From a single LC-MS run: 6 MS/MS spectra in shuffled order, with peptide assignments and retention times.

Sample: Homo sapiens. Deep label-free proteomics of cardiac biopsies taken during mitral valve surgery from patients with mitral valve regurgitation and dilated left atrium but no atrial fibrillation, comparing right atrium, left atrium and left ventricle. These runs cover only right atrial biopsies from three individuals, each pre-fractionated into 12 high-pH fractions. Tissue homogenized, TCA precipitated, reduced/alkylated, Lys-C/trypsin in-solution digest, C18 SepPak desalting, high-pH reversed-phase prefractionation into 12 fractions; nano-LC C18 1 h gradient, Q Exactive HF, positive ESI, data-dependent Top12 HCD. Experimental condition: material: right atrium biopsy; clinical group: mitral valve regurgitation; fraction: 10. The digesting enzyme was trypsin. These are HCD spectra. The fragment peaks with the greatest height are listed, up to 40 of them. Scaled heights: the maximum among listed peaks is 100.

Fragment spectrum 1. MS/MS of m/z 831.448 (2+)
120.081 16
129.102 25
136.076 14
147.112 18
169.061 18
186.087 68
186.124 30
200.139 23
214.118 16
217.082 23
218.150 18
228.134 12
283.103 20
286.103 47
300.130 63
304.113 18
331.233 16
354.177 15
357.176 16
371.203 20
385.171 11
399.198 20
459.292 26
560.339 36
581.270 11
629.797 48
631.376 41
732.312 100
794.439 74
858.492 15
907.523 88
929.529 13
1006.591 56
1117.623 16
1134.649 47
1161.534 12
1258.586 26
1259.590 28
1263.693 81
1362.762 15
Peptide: GQNVQ(+0.98)QVIYATGALAK - secure
Interpreted peaks:
147.112 → y_1+
218.150 → y_2+
331.233 → y_3+
459.292 → y_5+
560.339 → y_6+
631.376 → y_7+
794.439 → y_8+
907.523 → y_9+
1006.591 → y_10+
1134.649 → y_11+
1263.693 → y_12+
1362.762 → y_13+
186.087 → b_2+
300.130 → b_3+
399.198 → b_4+
129.102 → y_1-H2O+
200.139 → y_2-H2O+
1117.623 → y_11-NH3+
169.061 → b_2-NH3+
283.103 → b_3-NH3+
371.203 → a_4+
186.124 → internal NV-CO
214.118 → internal NV
228.134 → internal QV
357.176 → internal VQ(+0.98)Q
136.076 → Imm-Y
Retention time: 50.1 min

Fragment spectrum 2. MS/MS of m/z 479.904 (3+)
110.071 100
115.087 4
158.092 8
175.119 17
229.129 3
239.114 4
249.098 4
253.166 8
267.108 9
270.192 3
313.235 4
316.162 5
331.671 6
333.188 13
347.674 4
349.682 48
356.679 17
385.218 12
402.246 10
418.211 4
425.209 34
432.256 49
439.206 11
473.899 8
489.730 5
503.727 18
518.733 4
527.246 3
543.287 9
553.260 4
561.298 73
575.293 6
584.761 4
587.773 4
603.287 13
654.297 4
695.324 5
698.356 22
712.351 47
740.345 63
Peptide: LRDW(+31.99)HHEVSAR - probable
Interpreted peaks:
175.119 → y_1+
333.188 → y_3+
432.256 → y_4+
561.298 → y_5+
698.356 → y_6+
349.682 → y_6++
418.211 → y_7++
527.246 → y_8++
584.761 → y_9++
270.192 → b_2+
385.218 → b_3+
603.287 → b_4+
740.345 → b_5+
439.206 → b_6++
503.727 → b_7++
553.260 → b_8++
158.092 → y_1-NH3+
229.129 → y_2-NH3+
316.162 → y_3-NH3+
543.287 → y_5-H2O+
518.733 → y_8-NH3++
654.297 → y_10-NH3++
253.166 → b_2-NH3+
587.773 → b_9-H2O++
575.293 → a_4+
712.351 → a_5+
473.899 → p-H2O+++
239.114 → internal HE-CO
249.098 → internal HE-H2O
267.108 → internal HE
110.071 → Imm-H
Retention time: 10.1 min

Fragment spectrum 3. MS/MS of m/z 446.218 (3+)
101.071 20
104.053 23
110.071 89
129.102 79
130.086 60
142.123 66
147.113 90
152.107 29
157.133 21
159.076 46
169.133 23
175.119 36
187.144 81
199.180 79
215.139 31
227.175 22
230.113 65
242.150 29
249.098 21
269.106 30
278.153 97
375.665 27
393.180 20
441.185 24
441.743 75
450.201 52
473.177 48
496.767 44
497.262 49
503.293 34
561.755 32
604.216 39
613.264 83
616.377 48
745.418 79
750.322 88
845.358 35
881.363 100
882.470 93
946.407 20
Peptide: LTGAIMHYGN(+0.98)MK - secure
Interpreted peaks:
147.113 → y_1+
278.153 → y_2+
393.180 → y_3+
450.201 → y_4+
613.264 → y_5+
750.322 → y_6+
375.665 → y_6++
881.363 → y_7+
441.185 → y_7++
561.755 → y_10++
215.139 → b_2+
129.102 → y_1-H2O+
130.086 → y_1-NH3+
187.144 → a_2+
159.076 → internal TG
230.113 → internal TGA
242.150 → internal GAI
269.106 → internal MH
473.177 → internal HYGN(+0.98)
104.053 → Imm-M
110.071 → Imm-H
Retention time: 30.3 min

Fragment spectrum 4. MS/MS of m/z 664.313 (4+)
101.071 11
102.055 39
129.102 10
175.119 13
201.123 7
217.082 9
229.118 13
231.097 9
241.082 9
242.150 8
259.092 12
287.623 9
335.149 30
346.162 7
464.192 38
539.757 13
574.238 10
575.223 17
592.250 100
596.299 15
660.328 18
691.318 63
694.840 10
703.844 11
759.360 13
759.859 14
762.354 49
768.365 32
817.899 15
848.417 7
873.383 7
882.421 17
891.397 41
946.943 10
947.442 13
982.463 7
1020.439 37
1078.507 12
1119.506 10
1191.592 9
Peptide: KKM(+15.99)ESDLTQ(+0.98)LQSEVEEAVQEC(+57.02)R - probable
Interpreted peaks:
175.119 → y_1+
335.149 → y_2+
464.192 → y_3+
592.250 → y_4+
691.318 → y_5+
346.162 → y_5++
762.354 → y_6+
891.397 → y_7+
1020.439 → y_8+
1119.506 → y_9+
129.102 → b_2++
848.417 → b_7+
1078.507 → b_9+
539.757 → b_9++
1191.592 → b_10+
596.299 → b_10++
660.328 → b_11++
703.844 → b_12++
768.365 → b_13++
817.899 → b_14++
882.421 → b_15++
946.943 → b_16++
982.463 → b_17++
574.238 → y_4-H2O+
575.223 → y_4-NH3+
287.623 → y_4-H2O++
873.383 → y_7-H2O+
694.840 → b_12-H2O++
759.360 → b_13-H2O++
759.859 → b_13-NH3++
201.123 → internal DL-CO
217.082 → internal ES
229.118 → internal DL
231.097 → internal TQ(+0.98)
241.082 → internal EE-H2O
242.150 → internal LQ
259.092 → internal EE
101.071 → Imm-Q
102.055 → Imm-E
947.442 → b_16++ M+1
Retention time: 52.6 min

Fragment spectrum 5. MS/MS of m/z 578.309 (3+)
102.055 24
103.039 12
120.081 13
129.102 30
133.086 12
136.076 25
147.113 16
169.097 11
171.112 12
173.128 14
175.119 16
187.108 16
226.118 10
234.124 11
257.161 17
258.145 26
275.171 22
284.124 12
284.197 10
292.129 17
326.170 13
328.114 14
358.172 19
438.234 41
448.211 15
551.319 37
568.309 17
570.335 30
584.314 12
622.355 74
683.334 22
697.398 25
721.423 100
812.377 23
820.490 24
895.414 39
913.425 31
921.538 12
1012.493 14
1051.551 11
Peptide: NKDPLN(+0.98)ETVVALYQK - secure
Interpreted peaks:
147.113 → y_1+
275.171 → y_2+
438.234 → y_3+
551.319 → y_4+
622.355 → y_5+
721.423 → y_6+
820.490 → y_7+
921.538 → y_8+
358.172 → b_3+
568.309 → b_5+
683.334 → b_6+
812.377 → b_7+
913.425 → b_8+
1012.493 → b_9+
129.102 → y_1-H2O+
257.161 → y_2-H2O+
258.145 → y_2-NH3+
226.118 → b_2-NH3+
895.414 → b_8-H2O+
448.211 → b_8-H2O++
171.112 → internal VA
284.197 → internal VAL
292.129 → internal YQ
326.170 → internal DPL
102.055 → Imm-E
136.076 → Imm-Y
Retention time: 46.0 min

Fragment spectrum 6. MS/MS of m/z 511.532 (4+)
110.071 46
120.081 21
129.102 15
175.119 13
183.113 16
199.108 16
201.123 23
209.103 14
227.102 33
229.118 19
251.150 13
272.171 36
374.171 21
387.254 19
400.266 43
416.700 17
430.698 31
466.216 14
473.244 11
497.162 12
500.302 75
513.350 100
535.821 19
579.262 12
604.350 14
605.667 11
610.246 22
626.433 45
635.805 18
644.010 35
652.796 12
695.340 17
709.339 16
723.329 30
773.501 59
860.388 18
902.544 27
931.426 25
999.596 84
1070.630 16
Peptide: LN(+0.98)EDHLLHAPEFIIKPR - secure
Interpreted peaks:
175.119 → y_1+
272.171 → y_2+
400.266 → y_3+
513.350 → y_4+
626.433 → y_5+
773.501 → y_6+
387.254 → y_6++
902.544 → y_7+
999.596 → y_8+
500.302 → y_8++
1070.630 → y_9+
535.821 → y_9++
604.350 → y_10++
605.667 → y_15+++
644.010 → y_16+++
229.118 → b_2+
610.246 → b_5+
723.329 → b_6+
635.805 → b_11++
709.339 → b_12++
201.123 → a_2+
199.108 → internal PE-CO
209.103 → internal HA
227.102 → internal PE
251.150 → internal HL
374.171 → internal PEF
497.162 → internal N(+0.98)EDH
110.071 → Imm-H
120.081 → Imm-F
Retention time: 45.9 min